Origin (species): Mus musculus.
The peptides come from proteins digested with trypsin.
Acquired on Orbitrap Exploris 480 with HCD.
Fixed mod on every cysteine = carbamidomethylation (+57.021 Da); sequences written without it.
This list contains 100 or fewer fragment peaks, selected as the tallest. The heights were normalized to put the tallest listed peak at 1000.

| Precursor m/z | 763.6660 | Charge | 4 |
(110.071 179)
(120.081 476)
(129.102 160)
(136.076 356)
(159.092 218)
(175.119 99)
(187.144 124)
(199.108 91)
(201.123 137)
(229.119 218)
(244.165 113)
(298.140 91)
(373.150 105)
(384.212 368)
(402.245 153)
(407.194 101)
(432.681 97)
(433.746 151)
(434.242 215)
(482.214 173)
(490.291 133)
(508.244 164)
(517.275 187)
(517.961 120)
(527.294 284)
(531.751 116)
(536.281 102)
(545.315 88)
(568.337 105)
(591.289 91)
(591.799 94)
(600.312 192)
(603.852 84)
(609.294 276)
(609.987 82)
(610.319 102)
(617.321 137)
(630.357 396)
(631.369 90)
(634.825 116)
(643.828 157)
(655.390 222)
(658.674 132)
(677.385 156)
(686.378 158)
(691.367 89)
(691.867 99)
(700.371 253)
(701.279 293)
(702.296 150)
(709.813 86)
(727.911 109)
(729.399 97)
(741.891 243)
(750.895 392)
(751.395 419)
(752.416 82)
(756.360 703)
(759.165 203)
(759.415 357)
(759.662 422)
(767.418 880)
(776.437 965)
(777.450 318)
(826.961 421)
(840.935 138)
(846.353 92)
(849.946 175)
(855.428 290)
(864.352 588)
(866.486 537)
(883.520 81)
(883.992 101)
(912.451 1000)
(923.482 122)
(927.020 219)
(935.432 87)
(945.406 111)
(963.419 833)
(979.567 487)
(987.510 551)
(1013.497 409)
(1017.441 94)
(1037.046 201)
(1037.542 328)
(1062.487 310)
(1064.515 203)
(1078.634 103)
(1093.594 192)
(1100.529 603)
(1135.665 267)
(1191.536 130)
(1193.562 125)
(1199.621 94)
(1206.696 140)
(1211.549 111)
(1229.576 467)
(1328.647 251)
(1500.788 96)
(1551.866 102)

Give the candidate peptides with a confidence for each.
RELQKPDGFQSLTPTFAGVLVHIDNLR
ID confidence: 99%
Alternative assignments: none found

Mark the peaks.
776.44: y14++
767.42: y6
987.51: b18++
866.49: y7
979.57: y8
120.08: immonium F
759.66: p-NH3++++ iso1
826.96: y15++
751.40: b13++ iso1
630.36: y5
750.90: b13++
384.21: y6++
759.42: p-NH3++++
1037.54: b19++ iso1
527.29: b4
1135.67: y10
700.37: b12++
741.89: b13-H2O++
655.39: b5
927.02: y17++
229.12: int(ID)
434.24: b7++
759.17: p-H2O++++
1037.05: b19++
600.31: b10++
1093.59: b20++
517.28: y4
110.07: immonium H
849.95: b15++
643.83: b11++
677.39: y12++
402.25: y3
433.75: y7++
1206.70: y11
840.94: b15-H2O++
201.12: int(SL)
490.29: y8++
658.67: b18+++
923.48: b16++
517.96: y14+++
634.83: b11-H2O++
727.91: y13++
568.34: y10++
1078.63: y9
1551.87: y14
536.28: b9++
691.87: b12-H2O++ iso1
175.12: y1
729.40: b20+++
1500.79: b13
1199.62: b10
591.80: b10-NH3++
199.11: int(TP)
691.37: b12-H2O++
603.85: y11++
Probably mixed in: WGEAGAEYVVESTGVFTTMEK [z=3] - b3 373.15, y3 407.19, y4 508.24, y5 609.29, y6 756.36, y7 855.43, b8 864.35, y8 912.45, b9 963.42, y9 1013.50, b10 1062.49, y10 1100.53, b11 1191.54, y11 1229.58, y12 1328.65